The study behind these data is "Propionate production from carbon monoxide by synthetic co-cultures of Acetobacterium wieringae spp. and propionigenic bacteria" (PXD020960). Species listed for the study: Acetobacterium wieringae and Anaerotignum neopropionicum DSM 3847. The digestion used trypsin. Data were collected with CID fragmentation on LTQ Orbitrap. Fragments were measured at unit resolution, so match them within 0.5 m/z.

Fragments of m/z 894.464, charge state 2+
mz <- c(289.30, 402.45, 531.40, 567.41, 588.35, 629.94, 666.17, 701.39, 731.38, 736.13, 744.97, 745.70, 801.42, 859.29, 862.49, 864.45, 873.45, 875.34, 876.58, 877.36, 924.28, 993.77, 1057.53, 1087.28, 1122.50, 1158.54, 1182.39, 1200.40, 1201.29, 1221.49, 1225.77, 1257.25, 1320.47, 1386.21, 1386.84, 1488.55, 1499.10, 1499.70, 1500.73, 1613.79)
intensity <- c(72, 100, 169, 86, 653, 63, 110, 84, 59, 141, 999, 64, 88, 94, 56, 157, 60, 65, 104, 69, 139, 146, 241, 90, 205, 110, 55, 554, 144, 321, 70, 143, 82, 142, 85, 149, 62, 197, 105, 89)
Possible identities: {"DALPAVVEEYLGEINR": "99%"}
PTMs: none
Intensity explained: 74%
From protein: Pyruvate:ferredoxin oxidoreductase (nifJ_3, A0A136WEC6)
Location: 237-252
Assignments: 744.97: y13^2; 588.35: y5; 1200.40: b11; 1221.49: y10; 1122.50: y9; 1499.70: b14; 531.40: y4; 864.45: y7; 1488.55: y13; 1201.29: b11 isotope; 924.28: b9; 666.17: b7; 1500.73: b14 isotope; 402.45: y3; 1087.28: b10; 1613.79: b15; 801.42: y14^2; 567.41: b6; 1386.84: b13; 701.39: y6; 1320.47: y11; 289.30: y2; 1182.39: b11-H2O